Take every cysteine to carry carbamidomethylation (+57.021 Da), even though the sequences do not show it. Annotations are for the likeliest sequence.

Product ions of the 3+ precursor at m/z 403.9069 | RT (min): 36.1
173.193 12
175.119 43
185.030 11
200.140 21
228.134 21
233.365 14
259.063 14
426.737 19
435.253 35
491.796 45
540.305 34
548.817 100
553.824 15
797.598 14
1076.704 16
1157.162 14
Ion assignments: 175.119 y1 +R, 435.253 y7 2+, 491.796 y8 2+ +L, 548.817 y9 2+ +N, 228.134 b2 +IN, 426.737 y7-NH3 2+, 540.305 y9-NH3 2+, 200.140 a2
Best match: INLPRNIVDR
Confidence: probable
PTMs: none | Formula: C52H92N18O15 | Calculated monoisotopic mass: 1208.6990 Da | Mass error: -0.1 ppm | Matched intensity: 74% | Backbone bonds with an ion: 4 of 9 | Precursor neutral mass: 1208.699 Da

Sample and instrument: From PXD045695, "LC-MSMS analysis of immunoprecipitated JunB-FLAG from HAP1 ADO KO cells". The biological source of the sample is Homo sapiens. Sample details: strain: HAP1; material: cells; genotype: ADO knockout, transfected with JUNB-FLAG plasmid; health: chronic myelogenous leukemia derived cell line; treatment: non-targeting control siRNA; dose: 25 nM siRNA; medium: IMDM; extract: JUNB-FLAG immunoprecipitation (Flag-Trap), Arg-C digest. Spectra were recorded on Orbitrap Eclipse using HCD fragmentation.